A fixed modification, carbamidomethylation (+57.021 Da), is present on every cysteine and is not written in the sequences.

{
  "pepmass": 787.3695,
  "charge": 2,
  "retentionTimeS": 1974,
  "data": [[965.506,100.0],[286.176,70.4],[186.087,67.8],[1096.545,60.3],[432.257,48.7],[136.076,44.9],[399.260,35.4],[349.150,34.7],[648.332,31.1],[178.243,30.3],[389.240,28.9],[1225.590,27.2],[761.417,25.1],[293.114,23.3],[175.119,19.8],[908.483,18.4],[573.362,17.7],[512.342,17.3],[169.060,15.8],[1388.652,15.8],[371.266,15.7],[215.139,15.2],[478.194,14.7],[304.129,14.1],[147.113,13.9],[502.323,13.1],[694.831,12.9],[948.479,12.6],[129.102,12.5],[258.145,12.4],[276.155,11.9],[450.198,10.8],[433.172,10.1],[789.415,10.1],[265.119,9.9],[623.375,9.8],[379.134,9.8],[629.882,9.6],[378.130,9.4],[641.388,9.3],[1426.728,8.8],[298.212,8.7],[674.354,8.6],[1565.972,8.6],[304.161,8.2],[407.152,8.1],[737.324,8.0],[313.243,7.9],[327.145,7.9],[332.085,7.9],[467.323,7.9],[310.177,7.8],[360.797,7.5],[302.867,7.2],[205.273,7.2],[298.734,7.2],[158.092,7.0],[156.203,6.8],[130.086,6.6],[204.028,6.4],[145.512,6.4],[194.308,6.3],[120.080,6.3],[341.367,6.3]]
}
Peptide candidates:
1. ANYEMGFITDKER - 99%
Molecular formula: C68H104N18O23S; Calculated mass: 1572.7242 Da; Protein match: DNA-directed RNA polymerase subunit beta' (rpoC, A0A2M8M896); Position in protein: 682-694; Taxon: Prevotella intermedia; Residues whose order the peaks leave open: A1-N2, T9-D10
Fragment matches: 120.080 (immonium F), 136.076 (immonium Y), 158.092 (a2), 169.060 (b2-NH3), 175.119 (y1), 186.087 (b2), 215.139 (IT internal), 258.145 (KE internal), 265.119 (YE-CO internal), 293.114 (YE internal), 304.161 (y2), 349.150 (b3), 432.257 (y3), 450.198 (a4), 478.194 (b4), 648.332 (y5), 694.831 (y11++), 761.417 (y6), 908.483 (y7), 948.479 (y8-NH3), 965.506 (y8), 1096.545 (y9), 1225.590 (y10), 1388.652 (y11)

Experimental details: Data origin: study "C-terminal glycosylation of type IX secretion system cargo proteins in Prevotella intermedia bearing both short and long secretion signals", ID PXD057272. Sample from Prevotella intermedia ATCC 25611 = DSM 20706. Recorded for this sample: strain: ATCC 25611; medium: brain-heart infusion and tryptic soy broth with hemin, vitamin K and cysteine; time: 24 h growth. The sample was digested using trypsin. Recorded on Orbitrap Fusion Lumos.